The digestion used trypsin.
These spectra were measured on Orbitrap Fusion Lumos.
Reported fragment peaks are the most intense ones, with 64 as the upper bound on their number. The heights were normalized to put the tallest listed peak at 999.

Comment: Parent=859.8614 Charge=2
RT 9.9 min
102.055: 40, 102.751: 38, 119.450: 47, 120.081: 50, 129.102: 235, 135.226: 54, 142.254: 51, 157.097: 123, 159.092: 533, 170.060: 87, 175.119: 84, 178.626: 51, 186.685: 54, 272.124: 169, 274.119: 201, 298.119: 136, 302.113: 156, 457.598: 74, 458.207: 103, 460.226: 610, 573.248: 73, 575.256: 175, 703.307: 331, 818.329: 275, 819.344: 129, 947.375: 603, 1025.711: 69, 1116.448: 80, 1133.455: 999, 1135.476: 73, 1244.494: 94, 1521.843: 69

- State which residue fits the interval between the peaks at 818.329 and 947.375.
  With a residue mass of 129.043, glutamate (E) matches the gap of 129.046.

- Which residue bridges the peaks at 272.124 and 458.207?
  Gap 186.083: tryptophan (W), residue mass 186.079.

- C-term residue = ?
  Arginine, symbol R.

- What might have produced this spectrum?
  1) GVDWQWEDQDGGNGR | confident

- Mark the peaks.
  102.06 E immonium; 129.10 a(2); 157.10 b(2); 159.09 W immonium; 175.12 y(1); 272.12 b(3); 274.12 internal-DW-CO; 302.11 internal-DW; 458.21 b(4); 460.23 y(5); 575.26 y(6); 703.31 y(7); 818.33 y(8); 947.38 y(9); 1116.45 y(10)-NH3; 1133.46 y(10); 1244.49 y(11)-NH3

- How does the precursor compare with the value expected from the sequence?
  The expected m/z is 859.8613, making the error +0.1 ppm.

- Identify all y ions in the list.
  y1, y5, y6, y7, y8, y9 and y10.

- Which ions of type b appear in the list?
  b2, b3 and b4.

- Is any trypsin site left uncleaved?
  None.